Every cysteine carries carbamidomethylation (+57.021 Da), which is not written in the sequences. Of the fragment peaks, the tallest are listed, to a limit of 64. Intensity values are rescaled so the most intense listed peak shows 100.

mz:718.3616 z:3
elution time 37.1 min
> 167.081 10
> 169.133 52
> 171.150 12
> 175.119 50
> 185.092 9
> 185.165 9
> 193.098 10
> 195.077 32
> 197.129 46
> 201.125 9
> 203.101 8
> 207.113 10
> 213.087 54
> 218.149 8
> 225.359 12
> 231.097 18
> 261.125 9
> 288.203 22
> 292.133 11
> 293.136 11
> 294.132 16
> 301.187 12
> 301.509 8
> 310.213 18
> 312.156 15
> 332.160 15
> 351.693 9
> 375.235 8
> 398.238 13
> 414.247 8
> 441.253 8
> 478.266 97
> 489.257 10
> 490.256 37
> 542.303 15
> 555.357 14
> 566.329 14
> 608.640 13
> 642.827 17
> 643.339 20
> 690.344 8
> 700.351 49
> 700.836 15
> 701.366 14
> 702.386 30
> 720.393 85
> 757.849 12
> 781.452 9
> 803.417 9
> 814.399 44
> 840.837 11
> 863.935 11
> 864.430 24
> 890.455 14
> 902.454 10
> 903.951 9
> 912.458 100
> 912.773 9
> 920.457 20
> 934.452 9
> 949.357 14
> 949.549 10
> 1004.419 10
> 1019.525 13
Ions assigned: 175.12 -> y1; 203.10 -> a2; 213.09 -> b2-H2O; 231.10 -> b2; 310.21 -> int. PVL; 312.16 -> b3-H2O; 351.69 -> y6++; 375.24 -> y3; 608.64 -> y16+++; 642.83 -> y11++; 700.35 -> y12++; 702.39 -> y6; 757.85 -> y13++; 803.42 -> y7; 814.40 -> y14++; 863.94 -> y15++; 903.95 -> y16-NH3++; 912.46 -> y16++; 934.45 -> y8
What it could be:
- ETVPVLDDRGHMTPTEVTR (prob. 99%)
Cleavages seen: 12 of 18 | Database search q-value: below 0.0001 | Protein match: DNA topoisomerase (ATP-hydrolyzing) (OGH68_27810, A0ABY6IFD4) | Residues: 286-304 | Measured neutral mass: 2152.063 Da

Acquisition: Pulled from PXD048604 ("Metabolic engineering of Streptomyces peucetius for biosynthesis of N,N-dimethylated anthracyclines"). Sampled organism(s): Streptomyces peucetius subsp. caesius. For digestion, trypsin was used. Spectra were recorded on Q Exactive HF using HCD fragmentation.